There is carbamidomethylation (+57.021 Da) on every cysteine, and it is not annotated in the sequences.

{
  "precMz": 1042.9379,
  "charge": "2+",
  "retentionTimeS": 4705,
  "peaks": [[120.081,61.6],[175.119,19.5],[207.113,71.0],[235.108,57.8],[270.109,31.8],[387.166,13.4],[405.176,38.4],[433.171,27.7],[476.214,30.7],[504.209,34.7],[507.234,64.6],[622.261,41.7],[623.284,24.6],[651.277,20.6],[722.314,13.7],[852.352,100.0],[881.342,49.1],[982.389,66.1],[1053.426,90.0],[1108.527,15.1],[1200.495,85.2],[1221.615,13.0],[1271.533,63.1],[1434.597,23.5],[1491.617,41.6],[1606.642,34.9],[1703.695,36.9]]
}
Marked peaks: y1 +R = 175.119 | y4 +ATC = 507.234 | y5 +D = 622.261 | y8 +GSD = 881.342 | y9 +T = 982.389 | y10 +A = 1053.426 | y11 +F = 1200.495 | y12 +A = 1271.533 | y13 +Y = 1434.597 | y14 +G = 1491.617 | y15 +N[+0.9840] = 1606.642 | y16 +P = 1703.695 | y16^2 = 852.352 | b2 +SF = 235.108 | b6 = 651.277 | a2 = 207.113 | a6 = 623.284 | int(PN[+0.9840]G) = 270.109 | int(PN[+0.9840]GY) = 433.171 | int(PN[+0.9840]GYA) = 504.209 | immonium F = 120.081
Best match: SFFPN[+0.9840]GYAFATGSDDATCR
Confidence in the match: secure
Modifications: deamidation on N5; Molecular formula: C91H125N23O32S; Precursor error: +1.5 ppm; Matched intensity: 89%; Species: Homo sapiens

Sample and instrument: The sample material stems from Homo sapiens. The sample: clinical group: histologically normal; time: fetal; material: placenta; extract: basic reversed-phase peptide fractionation; method: basic reversed-phase fractionation, LTQ Orbitrap Elite; fraction: 22. For these spectra the fragmentation method was HCD.